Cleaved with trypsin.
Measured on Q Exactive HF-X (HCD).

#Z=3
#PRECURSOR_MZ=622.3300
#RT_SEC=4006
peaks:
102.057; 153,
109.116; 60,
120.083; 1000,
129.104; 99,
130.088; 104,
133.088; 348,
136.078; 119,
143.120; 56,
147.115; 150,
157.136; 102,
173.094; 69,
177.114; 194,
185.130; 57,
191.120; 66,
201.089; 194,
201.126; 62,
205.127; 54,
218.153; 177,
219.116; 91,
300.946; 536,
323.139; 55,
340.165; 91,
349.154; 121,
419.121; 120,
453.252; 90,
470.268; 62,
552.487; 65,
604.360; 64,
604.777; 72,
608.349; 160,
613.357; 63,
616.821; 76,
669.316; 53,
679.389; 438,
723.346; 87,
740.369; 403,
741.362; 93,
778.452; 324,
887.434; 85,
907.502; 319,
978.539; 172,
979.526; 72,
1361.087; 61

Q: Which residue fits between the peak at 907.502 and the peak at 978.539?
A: The gap is 71.037, which matches alanine (A), residue mass 71.037.

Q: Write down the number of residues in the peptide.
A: 18 residues long.

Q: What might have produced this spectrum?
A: {"NPAGISEAFAEVANYLAK": 0.99}

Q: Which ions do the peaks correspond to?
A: 102.06 (imm. E) | 120.08 (imm. F) | 129.10 (y1-H2O) | 130.09 (y1-NH3) | 136.08 (imm. Y) | 147.12 (y1) | 157.14 (int LA-CO) | 173.09 (int EA-CO) | 185.13 (int LA) | 191.12 (int AF-CO) | 201.09 (int EA) | 201.13 (y2-NH3) | 218.15 (y2) | 219.12 (int AF) | 323.14 (b4-NH3) | 340.17 (b4) | 349.15 (int ANY) | 453.25 (b5) | 608.35 (y5) | 679.39 (y6) | 723.35 (b8-NH3) | 740.37 (b8) | 778.45 (y7) | 887.43 (b9) | 907.50 (y8) | 978.54 (y9)

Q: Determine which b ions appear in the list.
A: b4, b5, b8 and b9.

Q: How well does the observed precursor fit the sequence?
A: From the calculated m/z, 622.3195, an error of +16.9 ppm follows.